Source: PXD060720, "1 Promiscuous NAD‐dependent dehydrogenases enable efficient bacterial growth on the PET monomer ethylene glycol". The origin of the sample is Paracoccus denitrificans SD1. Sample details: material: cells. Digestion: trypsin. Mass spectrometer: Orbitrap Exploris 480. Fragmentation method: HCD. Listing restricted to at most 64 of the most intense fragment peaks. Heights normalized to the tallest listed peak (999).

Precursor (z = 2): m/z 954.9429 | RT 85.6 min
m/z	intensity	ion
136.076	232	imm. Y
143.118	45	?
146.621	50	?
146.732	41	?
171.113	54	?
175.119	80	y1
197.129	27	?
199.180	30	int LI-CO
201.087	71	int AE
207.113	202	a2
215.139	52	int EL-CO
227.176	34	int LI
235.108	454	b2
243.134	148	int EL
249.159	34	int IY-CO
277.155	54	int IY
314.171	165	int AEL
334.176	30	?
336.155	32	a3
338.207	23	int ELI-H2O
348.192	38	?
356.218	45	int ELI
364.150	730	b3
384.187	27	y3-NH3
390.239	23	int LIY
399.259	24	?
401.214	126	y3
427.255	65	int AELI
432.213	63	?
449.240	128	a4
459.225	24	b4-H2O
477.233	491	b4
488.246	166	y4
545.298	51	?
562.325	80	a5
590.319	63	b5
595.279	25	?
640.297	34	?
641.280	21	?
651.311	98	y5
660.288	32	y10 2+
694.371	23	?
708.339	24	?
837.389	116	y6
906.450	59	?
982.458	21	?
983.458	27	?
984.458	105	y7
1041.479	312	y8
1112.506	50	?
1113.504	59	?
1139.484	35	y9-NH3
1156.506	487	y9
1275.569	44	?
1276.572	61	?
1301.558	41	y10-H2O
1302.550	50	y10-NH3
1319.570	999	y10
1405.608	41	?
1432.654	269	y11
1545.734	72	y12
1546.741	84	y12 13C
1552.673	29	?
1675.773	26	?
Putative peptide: YAELIYN[Deamidated]GFWYSPER 0.99
Modified residues: deamidation on N7; Formula: C92H121N19O26; Precursor mass error: -0.9 ppm; Intensity explained: 87%; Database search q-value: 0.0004; Protein: Argininosuccinate synthase (argG, A1AZB7); Protein's organism: Paracoccus denitrificans; Precursor neutral mass: 1907.871 Da; Residues the ladder does not order: Y1-A2, P13-E14